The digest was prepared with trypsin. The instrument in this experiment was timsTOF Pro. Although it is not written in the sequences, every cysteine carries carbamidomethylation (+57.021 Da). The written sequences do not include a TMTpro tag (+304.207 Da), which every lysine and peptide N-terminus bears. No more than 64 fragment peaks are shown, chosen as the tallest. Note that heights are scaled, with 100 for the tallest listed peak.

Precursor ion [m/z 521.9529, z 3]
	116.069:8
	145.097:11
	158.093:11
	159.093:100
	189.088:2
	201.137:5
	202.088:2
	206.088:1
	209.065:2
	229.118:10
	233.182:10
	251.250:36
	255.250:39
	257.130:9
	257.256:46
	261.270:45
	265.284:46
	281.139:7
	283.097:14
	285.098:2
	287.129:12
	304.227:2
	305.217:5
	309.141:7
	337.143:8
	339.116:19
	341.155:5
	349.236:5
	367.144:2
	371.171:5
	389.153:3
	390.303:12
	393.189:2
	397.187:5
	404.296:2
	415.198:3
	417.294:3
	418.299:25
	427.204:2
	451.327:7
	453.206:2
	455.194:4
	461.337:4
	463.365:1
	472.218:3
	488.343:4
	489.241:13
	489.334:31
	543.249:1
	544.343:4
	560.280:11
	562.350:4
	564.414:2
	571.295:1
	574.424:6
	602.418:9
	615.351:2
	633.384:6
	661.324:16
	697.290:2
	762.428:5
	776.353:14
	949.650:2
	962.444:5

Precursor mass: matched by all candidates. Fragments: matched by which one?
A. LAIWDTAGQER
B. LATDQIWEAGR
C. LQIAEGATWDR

Best fit: A
Ion types: b and y; matched: 8 for A, 2 for B and 2 for C.

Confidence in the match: very high, 99%
Peak assignments: 158.093 [y1-NH3+]; 159.093 [immonium W]; 305.217 [cleaved tag]; 390.303 [a1+]; 415.198 [y3-NH3+]; 418.299 [b1+]; 461.337 [a2+]; 472.218 [y4-NH3+]; 489.241 [y4+]; 489.334 [b2+]; 543.249 [y5-NH3+]; 560.280 [y5+]; 574.424 [a3+]; 602.418 [b3+]; 661.324 [y6+]; 776.353 [y7+]; 962.444 [y8+]